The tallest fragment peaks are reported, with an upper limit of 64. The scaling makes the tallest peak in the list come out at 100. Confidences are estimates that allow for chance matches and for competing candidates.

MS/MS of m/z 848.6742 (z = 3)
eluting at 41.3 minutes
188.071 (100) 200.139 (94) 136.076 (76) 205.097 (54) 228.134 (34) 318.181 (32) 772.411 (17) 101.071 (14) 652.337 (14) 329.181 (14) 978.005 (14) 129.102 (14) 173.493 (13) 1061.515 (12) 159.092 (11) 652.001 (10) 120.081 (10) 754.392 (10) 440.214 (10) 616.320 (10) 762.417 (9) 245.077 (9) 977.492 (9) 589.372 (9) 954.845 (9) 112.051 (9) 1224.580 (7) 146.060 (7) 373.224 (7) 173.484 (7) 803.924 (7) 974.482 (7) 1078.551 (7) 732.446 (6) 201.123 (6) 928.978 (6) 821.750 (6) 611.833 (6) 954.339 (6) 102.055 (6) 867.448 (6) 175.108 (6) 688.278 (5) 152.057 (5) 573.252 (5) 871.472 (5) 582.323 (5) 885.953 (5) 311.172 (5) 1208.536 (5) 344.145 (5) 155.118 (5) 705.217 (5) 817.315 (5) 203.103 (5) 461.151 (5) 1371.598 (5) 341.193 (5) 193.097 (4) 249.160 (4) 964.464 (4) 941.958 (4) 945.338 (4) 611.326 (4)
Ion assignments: {"205.097": "y1+ +W", "318.181": "y2+ +I", "228.134": "b2+ +[+57.0215]-AV", "329.181": "b3+ +T", "573.252": "b5+ +ED", "688.278": "b6+ +D", "817.315": "b7+ +E", "954.339": "b16++", "311.172": "b3-H2O+", "440.214": "b4-H2O+", "945.338": "b16-H2O++", "101.071": "a1+", "200.139": "a2+", "201.123": "int VT", "245.077": "int ED", "344.145": "int DEV", "461.151": "int TEDD", "102.055": "E immonium", "136.076": "Y immonium", "159.092": "W immonium", "954.845": "b16++ iso1"}
Candidate peptides:
  [+57.0215]-AVTEDDEDEDDDKEDEVGYIW | possible
Neutral mass: 2543.001 Da

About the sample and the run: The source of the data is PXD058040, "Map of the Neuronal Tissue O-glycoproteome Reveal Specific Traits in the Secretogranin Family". In terms of species, the sample is from Homo sapiens. Recorded for this sample: strain: SH-SY5Y; material: conditioned culture medium (secretome); genotype: wild type; medium: serum-free RPMI. The digest was prepared with trypsin. Instrument: Orbitrap Fusion; fragmentation: HCD.